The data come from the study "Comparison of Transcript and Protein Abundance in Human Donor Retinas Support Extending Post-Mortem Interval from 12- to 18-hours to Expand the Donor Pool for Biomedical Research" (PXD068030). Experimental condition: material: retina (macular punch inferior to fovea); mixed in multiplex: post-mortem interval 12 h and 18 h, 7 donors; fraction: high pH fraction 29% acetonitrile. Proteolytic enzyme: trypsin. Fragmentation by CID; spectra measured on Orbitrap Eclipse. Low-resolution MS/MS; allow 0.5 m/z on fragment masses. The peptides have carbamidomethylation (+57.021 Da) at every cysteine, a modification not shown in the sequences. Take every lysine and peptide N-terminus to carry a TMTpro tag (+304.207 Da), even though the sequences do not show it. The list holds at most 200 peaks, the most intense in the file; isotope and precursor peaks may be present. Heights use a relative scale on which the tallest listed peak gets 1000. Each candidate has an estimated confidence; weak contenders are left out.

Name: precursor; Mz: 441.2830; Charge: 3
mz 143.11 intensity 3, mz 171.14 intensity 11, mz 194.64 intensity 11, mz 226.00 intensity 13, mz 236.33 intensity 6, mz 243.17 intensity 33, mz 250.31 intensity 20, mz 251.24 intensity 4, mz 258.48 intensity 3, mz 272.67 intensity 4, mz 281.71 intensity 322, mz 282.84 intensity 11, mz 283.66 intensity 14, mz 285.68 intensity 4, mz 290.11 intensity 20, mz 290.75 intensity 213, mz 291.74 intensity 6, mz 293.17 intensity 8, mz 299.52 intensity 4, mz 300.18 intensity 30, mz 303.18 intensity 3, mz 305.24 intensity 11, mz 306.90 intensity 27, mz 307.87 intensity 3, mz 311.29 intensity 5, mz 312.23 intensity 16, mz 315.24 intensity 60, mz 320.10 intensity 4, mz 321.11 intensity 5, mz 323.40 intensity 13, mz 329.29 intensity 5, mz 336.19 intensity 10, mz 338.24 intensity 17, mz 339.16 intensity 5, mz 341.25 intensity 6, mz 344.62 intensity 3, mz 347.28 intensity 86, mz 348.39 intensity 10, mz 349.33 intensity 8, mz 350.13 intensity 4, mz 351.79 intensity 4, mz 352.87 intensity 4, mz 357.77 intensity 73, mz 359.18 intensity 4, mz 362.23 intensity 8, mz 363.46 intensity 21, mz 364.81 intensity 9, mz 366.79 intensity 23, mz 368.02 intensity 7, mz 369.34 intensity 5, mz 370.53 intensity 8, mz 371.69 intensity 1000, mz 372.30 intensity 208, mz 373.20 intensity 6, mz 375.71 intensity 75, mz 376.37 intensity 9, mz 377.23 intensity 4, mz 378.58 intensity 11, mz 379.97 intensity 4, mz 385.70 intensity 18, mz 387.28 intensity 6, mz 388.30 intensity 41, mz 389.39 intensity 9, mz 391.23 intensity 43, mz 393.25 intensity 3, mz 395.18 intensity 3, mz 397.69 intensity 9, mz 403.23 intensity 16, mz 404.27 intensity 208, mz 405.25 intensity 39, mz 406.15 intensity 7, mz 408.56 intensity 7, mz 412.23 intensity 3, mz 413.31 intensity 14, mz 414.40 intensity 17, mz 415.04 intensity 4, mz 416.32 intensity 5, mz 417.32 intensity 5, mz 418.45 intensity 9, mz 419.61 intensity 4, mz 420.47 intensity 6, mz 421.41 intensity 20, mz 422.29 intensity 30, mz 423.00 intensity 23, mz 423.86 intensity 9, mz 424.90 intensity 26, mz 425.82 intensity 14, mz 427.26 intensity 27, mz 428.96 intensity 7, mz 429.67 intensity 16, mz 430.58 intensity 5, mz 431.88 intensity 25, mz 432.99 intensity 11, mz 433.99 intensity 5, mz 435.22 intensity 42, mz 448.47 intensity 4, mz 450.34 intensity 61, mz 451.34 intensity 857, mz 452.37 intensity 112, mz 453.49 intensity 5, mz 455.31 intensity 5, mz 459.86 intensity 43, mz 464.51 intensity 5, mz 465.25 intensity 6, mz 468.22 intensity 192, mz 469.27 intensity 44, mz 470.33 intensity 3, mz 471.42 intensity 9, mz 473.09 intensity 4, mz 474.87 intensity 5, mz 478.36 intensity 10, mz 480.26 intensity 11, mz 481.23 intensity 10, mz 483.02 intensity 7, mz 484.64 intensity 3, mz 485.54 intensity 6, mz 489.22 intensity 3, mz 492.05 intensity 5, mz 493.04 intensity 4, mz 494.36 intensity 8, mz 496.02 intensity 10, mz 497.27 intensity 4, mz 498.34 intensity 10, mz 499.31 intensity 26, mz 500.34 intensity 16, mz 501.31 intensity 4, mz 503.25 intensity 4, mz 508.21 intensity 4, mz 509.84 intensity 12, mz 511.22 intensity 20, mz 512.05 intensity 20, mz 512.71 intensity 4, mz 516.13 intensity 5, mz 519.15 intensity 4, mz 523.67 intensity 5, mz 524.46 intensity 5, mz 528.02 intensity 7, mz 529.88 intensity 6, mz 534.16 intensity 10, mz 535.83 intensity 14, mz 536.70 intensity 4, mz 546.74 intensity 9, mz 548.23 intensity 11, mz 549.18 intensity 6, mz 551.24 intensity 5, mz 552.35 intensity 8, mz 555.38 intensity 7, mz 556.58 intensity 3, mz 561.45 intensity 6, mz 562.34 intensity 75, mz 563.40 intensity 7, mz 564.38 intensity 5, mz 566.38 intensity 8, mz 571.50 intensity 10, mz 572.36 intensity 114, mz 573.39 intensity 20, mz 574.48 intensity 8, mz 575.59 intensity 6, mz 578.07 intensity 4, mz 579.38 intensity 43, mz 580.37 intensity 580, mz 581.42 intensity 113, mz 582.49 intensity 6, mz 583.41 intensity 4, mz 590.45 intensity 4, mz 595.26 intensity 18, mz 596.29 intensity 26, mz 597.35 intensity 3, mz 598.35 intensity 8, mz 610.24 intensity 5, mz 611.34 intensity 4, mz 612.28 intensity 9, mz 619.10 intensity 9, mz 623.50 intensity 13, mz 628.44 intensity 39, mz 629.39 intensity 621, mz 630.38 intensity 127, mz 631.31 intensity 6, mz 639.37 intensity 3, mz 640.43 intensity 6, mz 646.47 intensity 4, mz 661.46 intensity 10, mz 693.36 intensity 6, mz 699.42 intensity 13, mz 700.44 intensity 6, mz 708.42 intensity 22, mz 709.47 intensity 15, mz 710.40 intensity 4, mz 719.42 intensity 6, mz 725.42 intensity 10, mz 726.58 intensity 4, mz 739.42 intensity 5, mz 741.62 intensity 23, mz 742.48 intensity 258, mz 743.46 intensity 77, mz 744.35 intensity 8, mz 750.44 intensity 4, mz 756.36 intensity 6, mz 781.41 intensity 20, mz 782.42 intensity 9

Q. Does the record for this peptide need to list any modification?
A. No modifications to list.

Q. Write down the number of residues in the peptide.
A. Residue count: 7.

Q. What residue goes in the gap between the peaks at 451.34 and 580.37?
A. The gap equals 129.03 and corresponds to glutamate (E), which has a residue mass of 129.04.

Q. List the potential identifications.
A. VPAGLEK
How sure: high

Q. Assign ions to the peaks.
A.
* 290.75 = y2(2+)
* 315.24 = b4(2+)
* 347.28 = y3(2+)
* 371.69 = b5(2+)
* 375.71 = y4(2+)
* 404.27 = b1
* 405.25 = b1 iso1
* 427.26 = b6-18(2+)
* 451.34 = y1
* 452.37 = y1 iso1
* 459.86 = y6(2+)
* 562.34 = y2-18
* 563.40 = y2-18 iso1
* 572.36 = b3
* 573.39 = b3 iso1
* 580.37 = y2
* 581.42 = y2 iso1
* 629.39 = b4
* 630.38 = b4 iso1
* 742.48 = b5
* 743.46 = b5 iso1

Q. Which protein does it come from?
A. D-dopachrome decarboxylase (DDT, P30046), residues 15 to 21; the same sequence is also encoded elsewhere (other genes: 1).

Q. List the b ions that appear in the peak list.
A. b1, b3, b4 and b5.

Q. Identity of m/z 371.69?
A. m/z 371.69, ion b5(2+), the first 5 residues (VPAGL), charge 2+.